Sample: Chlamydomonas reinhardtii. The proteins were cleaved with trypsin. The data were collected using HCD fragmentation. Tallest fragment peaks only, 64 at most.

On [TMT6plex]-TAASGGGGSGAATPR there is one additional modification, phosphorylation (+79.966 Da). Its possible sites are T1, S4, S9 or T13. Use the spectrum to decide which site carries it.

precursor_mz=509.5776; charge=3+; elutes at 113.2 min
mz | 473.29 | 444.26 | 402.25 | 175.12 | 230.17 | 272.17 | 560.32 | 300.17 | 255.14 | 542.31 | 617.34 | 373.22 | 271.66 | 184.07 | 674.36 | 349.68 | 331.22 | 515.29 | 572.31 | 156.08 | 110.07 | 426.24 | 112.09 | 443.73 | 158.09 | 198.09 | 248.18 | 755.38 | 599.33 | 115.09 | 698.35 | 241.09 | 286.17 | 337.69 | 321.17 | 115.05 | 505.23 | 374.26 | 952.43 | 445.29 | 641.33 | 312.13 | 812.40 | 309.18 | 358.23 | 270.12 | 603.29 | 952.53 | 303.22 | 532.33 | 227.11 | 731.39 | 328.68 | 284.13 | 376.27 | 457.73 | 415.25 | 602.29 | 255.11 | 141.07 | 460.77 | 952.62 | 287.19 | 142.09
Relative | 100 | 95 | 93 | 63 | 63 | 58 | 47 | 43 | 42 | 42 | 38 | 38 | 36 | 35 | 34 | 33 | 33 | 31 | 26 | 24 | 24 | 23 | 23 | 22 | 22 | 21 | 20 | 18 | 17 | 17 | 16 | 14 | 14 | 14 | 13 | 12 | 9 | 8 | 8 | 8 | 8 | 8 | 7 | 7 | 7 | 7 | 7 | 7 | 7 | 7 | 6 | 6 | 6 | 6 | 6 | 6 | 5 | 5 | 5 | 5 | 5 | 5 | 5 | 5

ion(s): y(3) at 373.22, y(4) at 444.26 and y(5) at 515.29 | fits: S9 | does not fit: T13. Ion(s) b(4) at 560.32, b(5) at 617.34 and b(6) at 674.36: match for S9, no match for S4. The assignment to S9 agrees with b(2) at 402.25, b(3) at 473.29 and b(4) at 560.32, while the assignment to T1 does not. The modified site is S9, giving [TMT6plex]-TAASGGGGS[Phospho]GAATPR.

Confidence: secure, 99%
Annotation: b(3) at 473.29 | y(4) at 444.26 | b(2) at 402.25 | y(1) at 175.12 | intact tag at 230.17 | y(2) at 272.17 | b(4) at 560.32 | y(2)-NH3 at 255.14 | b(4)-H2O at 542.31 | b(5) at 617.34 | y(3) at 373.22 | b(6) at 674.36 | y(8)-H3PO4++ at 349.68 | b(1) at 331.22 | y(5) at 515.29 | y(6) at 572.31 | y(4)-H2O at 426.24 | immonium R-NH3 at 112.09 | y(1)-NH3 at 158.09 | y(9)-H3PO4 at 755.38 | b(5)-H2O at 599.33 | y(8)-H3PO4 at 698.35 | y(7)-H3PO4++ at 321.17 | int. GG at 115.05 | a(2) at 374.26 | a(3) at 445.29 | y(7)-H3PO4 at 641.33 | y(10)-H3PO4 at 812.40 | a(1) at 303.22 | a(4) at 532.33 | b(7) at 731.39